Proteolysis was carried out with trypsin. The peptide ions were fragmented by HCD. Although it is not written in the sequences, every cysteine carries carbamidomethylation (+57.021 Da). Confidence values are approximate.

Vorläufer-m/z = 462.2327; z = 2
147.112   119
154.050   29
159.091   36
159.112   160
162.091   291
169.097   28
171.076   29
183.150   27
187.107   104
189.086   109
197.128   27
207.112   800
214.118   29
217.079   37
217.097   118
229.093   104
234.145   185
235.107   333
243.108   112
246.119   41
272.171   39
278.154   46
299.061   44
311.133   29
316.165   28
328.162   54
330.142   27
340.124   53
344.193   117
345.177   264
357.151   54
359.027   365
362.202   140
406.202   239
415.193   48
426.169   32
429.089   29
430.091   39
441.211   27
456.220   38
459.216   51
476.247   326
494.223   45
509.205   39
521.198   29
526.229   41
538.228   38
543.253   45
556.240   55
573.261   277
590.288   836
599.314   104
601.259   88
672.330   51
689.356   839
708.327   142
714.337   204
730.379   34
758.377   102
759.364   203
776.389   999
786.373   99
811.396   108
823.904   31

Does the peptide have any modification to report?
No, none to report.

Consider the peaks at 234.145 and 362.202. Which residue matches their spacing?
The gap equals 128.057 and corresponds to glutamine (Q), which has a residue mass of 128.059.

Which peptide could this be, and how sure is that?
FSVNNQSK
Match confidence: 0.99

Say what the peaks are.
y1 = 147.112; internal SV-CO = 159.112; internal SV-H2O = 169.097; internal SV = 187.107; a2 = 207.112; internal VN = 214.118; b2-H2O = 217.097; internal NN = 229.093; y2 = 234.145; b2 = 235.107; internal NQ = 243.108; b3-H2O = 316.165; internal VNN = 328.162; internal NQS = 330.142; y3-H2O = 344.193; internal NNQ = 357.151; y3 = 362.202; internal SVNN = 415.193; internal VNNQ = 456.220; y4-NH3 = 459.216; y4 = 476.247; y5-NH3 = 573.261; y5 = 590.288; y6-NH3 = 672.330; y6 = 689.356; y7-H2O = 758.377; y7-NH3 = 759.364; y7 = 776.389

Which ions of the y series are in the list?
y1, y2, y3, y4, y5, y6 and y7.

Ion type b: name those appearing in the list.
b2.

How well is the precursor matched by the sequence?
Taking 462.2327 as the calculated m/z, the error equals 0.0 ppm.

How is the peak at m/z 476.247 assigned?
m/z 476.247 is identified as y4, representing the last 4 residues (NQSK), charge 1+.